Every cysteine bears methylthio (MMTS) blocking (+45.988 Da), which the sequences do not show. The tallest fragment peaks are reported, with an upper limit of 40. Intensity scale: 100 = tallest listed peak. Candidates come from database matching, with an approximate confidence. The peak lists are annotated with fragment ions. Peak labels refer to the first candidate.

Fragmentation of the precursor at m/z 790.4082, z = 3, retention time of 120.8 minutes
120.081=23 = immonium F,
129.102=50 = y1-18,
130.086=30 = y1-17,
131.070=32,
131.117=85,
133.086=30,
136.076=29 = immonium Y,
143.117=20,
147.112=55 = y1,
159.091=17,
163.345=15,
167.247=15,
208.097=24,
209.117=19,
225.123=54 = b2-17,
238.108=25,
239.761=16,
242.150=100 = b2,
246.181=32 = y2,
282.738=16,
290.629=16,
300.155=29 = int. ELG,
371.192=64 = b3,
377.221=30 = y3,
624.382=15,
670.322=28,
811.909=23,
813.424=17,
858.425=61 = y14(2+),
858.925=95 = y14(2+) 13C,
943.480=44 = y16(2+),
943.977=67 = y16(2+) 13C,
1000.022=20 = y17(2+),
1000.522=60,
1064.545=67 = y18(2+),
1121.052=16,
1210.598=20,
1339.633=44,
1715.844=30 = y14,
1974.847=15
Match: LQELGIPFLRPSDYYAEMVK
Probability correct: 0.90
Elemental formula: C110H169N25O31S
Backbone bonds with an ion: 7 of 19
Source protein: Uncharacterized protein (AXG93_4625s1090, A0A176VU92)
Organism: Marchantia polymorpha
Measured neutral mass: 2368.203 Da
Order taken from the database: L1-Q2, G5-I6, P7-E17

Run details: The analysed material came from Marchantia polymorpha. Proteolysis was carried out with trypsin. For these measurements the instrument was Orbitrap Exploris 480 and fragmentation was done by HCD.